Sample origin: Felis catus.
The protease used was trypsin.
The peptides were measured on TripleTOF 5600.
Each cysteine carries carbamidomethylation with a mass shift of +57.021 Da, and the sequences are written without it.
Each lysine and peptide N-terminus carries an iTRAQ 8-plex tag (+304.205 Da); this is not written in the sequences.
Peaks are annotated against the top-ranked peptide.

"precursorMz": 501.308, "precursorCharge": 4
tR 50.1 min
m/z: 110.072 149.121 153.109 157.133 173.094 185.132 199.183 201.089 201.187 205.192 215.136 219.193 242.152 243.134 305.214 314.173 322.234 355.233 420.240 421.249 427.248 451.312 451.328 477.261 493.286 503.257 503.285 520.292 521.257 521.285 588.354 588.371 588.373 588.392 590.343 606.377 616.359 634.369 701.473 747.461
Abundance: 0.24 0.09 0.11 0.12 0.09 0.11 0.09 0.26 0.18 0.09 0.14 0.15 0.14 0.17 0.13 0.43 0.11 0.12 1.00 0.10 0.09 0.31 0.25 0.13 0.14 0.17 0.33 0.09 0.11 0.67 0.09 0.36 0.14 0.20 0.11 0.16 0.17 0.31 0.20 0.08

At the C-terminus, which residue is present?
Lysine, i.e. K.

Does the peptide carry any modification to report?
No, nothing to report.

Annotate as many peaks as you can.
451.312: y1, 588.373: y2, 701.473: y3, 420.240: b1, 521.285: b2, 634.369: b3, 747.461: b4, 503.285: b2-18, 616.359: b3-18, 493.286: a2, 606.377: a3, 243.134: int EL, 355.233: int LLQ, 110.072: Imm-H, 305.214: tag ion

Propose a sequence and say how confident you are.
#1 DTILAELLQIHK, firm

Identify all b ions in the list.
b1, b2, b3 and b4.

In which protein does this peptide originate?
Transcriptional regulator ATRX (ATRX, A0ABI7VS17), residues 2240 to 2251.

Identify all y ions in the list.
y1, y2 and y3.

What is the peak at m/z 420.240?
m/z 420.240 = b1; the first residue (D), charge 1+.